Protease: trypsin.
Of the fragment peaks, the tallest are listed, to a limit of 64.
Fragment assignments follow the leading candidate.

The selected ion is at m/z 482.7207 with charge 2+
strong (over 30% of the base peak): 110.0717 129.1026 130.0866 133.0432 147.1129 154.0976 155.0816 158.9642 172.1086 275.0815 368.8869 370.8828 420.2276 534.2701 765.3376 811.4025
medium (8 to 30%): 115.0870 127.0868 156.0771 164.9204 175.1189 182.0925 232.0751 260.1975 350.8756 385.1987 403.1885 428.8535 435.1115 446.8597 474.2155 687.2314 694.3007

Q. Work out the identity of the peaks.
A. y1-H2O+ 129.1026; y1-NH3+ 130.0866; C(cam) immonium 133.0432; y1+ 147.1129; a2+ 172.1086; b2-H2O+ 182.0925; y2+ 260.1975; y3+ 420.2276; internal C(cam)NC(cam) 435.1115; y4+ 534.2701; b6-H2O+ 687.2314; y5+ 694.3007; y6+ 765.3376

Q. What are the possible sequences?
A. QAAC(cam)NC(cam)LK
Est. probability: 0.99
Other possibilities: none found

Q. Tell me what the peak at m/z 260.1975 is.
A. The signal at m/z 260.1975 corresponds to y2+, namely the last 2 residues (LK), charge 1+.